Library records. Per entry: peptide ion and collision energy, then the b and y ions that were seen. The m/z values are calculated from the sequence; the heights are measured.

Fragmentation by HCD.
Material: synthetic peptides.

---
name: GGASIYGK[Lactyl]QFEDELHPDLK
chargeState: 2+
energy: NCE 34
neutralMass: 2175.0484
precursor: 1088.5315
x: [147.113, 186.087, 260.197, 273.119, 375.224, 386.203, 472.277, 549.267, 609.336, 722.420, 851.462, 966.489, 1095.532, 1242.600, 1370.659, 1570.775, 1627.796, 1790.859]
abundance: [13, 13, 39, 31, 9, 21, 100, 8, 27, 12, 10, 10, 11, 17, 15, 14, 26, 19]
assignment: ["y1+", "b3+", "y2+", "b4+", "y3+", "b5+", "y4+", "b6+", "y5+", "y6+", "y7+", "y8+", "y9+", "y10+", "y11+", "y12+", "y13+", "y14+"]

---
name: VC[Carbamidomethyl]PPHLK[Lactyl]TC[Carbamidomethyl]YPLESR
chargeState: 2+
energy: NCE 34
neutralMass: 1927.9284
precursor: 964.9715
x: [175.119, 262.151, 583.278, 601.330, 764.394]
abundance: [91, 100, 44, 35, 31]
assignment: ["y1+", "y2+", "b9++", "y5+", "y6+"]

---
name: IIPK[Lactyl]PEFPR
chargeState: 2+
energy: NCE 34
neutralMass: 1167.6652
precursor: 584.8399
x: [175.119, 227.175, 272.172, 323.171, 419.240, 423.229, 471.756, 528.298, 548.283, 645.336, 845.452, 942.504]
abundance: [6, 9, 3, 3, 10, 5, 47, 1, 2, 100, 9, 100]
assignment: ["y1+", "b2+", "y2+", "y5++", "y3+", "y6++", "y7++", "y8++", "y4+", "y5+", "y6+", "y7+"]

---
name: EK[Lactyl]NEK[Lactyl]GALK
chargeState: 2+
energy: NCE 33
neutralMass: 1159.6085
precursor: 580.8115
x: [147.113, 260.197, 330.166, 331.234, 387.187, 388.255, 416.232, 444.209, 516.290, 588.372, 717.414, 773.368, 831.457, 901.426, 1031.573]
abundance: [31, 22, 12, 10, 3, 53, 1, 12, 6, 37, 23, 4, 100, 1, 2]
assignment: ["y1+", "y2+", "b2+", "y3+", "b5++", "y4+", "y7++", "b3+", "y8++", "y5+", "y6+", "b5+", "y7+", "b7+", "y8+"]

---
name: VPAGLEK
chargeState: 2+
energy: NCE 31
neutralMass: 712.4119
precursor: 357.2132
x: [147.113, 197.128, 268.166, 276.155, 307.679, 325.187, 389.239, 438.271, 446.261, 517.298, 567.314, 614.351]
abundance: [10, 4, 1, 3, 100, 1, 2, 1, 9, 26, 1, 47]
assignment: ["y1+", "b2+", "b3+", "y2+", "y6++", "b4+", "y3+", "b5+", "y4+", "y5+", "b6+", "y6+"]

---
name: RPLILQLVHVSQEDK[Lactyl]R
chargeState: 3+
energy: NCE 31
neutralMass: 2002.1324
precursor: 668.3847
x: [175.119, 297.210, 361.240, 367.245, 375.235, 417.701, 417.782, 467.235, 467.316, 480.329, 490.262, 535.765, 535.845, 585.299, 585.380, 593.413, 619.305, 628.896, 692.925, 721.472, 747.363, 757.446, 814.960, 818.954, 834.395, 834.556, 915.018, 924.023, 933.464, 933.624, 1070.522, 1070.683, 1169.591, 1169.752, 1282.675, 1410.734, 1523.818]
abundance: [28, 2, 18, 3, 100, 1, 14, 2, 7, 7, 7, 49, 69, 8, 21, 6, 12, 12, 4, 24, 11, 3, 44, 1, 95, 29, 1, 3, 54, 65, 39, 5, 3, 2, 2, 1, 1]
assignment: ["y1+", "b5++", "b6++", "b3+", "y2+", "y6++", "b7++", "y7++", "b8++", "b4+", "y3+", "y8++", "b9++", "y9++", "b10++", "b5+", "y4+", "b11++", "b12++", "b6+", "y5+", "b13++", "b14++", "y13++", "y6+", "b7+", "b15++", "y15++", "y7+", "b8+", "y8+", "b9+", "y9+", "b10+", "y10+", "y11+", "y12+"]

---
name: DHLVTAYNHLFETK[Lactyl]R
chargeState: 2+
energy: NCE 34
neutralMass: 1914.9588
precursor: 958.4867
x: [175.119, 253.093, 366.177, 465.246, 476.283, 752.394, 865.478, 1002.537, 1116.580, 1279.643, 1350.680, 1451.728, 1550.796, 1663.880]
abundance: [78, 88, 100, 8, 11, 18, 11, 15, 20, 25, 29, 55, 38, 13]
assignment: ["y1+", "b2+", "b3+", "b4+", "y3+", "y5+", "y6+", "y7+", "y8+", "y9+", "y10+", "y11+", "y12+", "y13+"]